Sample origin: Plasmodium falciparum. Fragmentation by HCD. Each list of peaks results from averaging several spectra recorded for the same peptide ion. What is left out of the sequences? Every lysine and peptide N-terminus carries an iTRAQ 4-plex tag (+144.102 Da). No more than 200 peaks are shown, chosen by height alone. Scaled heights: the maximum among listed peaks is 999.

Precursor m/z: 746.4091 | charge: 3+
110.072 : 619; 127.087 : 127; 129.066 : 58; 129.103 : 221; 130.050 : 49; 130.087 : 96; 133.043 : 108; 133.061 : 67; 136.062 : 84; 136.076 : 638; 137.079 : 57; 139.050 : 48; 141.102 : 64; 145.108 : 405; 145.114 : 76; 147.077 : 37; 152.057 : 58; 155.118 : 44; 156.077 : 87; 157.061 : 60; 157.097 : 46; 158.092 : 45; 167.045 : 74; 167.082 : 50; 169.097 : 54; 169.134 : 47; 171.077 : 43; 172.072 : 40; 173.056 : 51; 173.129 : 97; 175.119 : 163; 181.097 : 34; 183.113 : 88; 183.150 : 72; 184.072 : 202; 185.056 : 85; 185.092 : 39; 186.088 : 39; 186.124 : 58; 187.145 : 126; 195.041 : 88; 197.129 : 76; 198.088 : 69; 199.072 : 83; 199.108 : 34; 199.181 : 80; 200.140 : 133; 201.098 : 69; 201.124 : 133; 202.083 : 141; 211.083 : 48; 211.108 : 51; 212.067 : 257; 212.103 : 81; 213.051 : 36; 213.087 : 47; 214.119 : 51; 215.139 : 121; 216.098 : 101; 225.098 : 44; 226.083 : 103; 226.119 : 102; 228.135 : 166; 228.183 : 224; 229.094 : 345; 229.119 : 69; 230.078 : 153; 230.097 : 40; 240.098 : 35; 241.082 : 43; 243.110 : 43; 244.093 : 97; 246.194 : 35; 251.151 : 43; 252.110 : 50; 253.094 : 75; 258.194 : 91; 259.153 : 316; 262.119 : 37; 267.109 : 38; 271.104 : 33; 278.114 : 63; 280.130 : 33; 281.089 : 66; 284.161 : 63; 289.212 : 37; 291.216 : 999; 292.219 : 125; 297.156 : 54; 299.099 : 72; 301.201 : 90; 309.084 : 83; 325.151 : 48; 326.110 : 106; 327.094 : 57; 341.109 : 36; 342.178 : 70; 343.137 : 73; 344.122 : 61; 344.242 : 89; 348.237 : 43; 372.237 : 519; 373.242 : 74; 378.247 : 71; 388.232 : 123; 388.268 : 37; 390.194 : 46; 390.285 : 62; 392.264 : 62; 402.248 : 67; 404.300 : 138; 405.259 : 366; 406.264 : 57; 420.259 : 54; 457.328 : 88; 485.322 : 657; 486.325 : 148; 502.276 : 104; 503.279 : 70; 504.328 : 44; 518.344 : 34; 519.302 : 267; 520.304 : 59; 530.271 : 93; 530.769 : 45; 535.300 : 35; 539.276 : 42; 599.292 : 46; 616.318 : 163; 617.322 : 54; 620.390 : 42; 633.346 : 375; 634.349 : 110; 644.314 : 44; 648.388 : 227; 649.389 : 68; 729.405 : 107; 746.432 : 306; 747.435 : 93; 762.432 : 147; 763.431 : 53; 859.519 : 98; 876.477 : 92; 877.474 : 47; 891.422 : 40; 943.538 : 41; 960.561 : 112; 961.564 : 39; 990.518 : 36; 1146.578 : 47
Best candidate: NIIYNNNSSLTIINNNK (0.99)
Intensity explained: 55%
Order taken from the database: S8-L10
Explained peaks:
  291.216 y1
  405.259 y2
  519.302 y3
  633.346 y4
  859.519 y6
  960.561 y7
  259.153 b1
  372.237 b2
  485.322 b3
  648.388 b4
  762.432 b5
  876.477 b6
  990.518 b7
  388.232 y2-NH3
  502.276 y3-NH3
  616.318 y4-NH3
  729.405 y5-NH3
  943.538 y7-NH3
  1146.578 b9-H2O
  344.242 a2
  457.328 a3
  620.390 a4
  173.129 internal-SL-CO
  183.113 internal-SL-H2O
  184.072 internal-NS-H2O
  187.145 internal-LT-CO
  197.129 internal-LT-H2O
  200.140 internal-IN-CO
  201.098 internal-NN-CO
  201.124 internal-SL
  202.083 internal-NS
  215.139 internal-LT
  228.135 internal-IN
  229.094 internal-NN
  278.114 internal-YN
  342.178 internal-INN
  343.137 internal-NNN
  136.076 Imm-Y
  145.108 intact tag
  137.079 Imm-Y M+1
  230.097 internal-NN M+1
  292.219 y1 M+1
  373.242 b2 M+1
  406.264 y2 M+1
  486.325 b3 M+1
  503.279 y3-NH3 M+1
  520.304 y3 M+1
  617.322 y4-NH3 M+1
  634.349 y4 M+1
  649.389 b4 M+1
  763.431 b5 M+1
  877.474 b6 M+1
  961.564 y7 M+1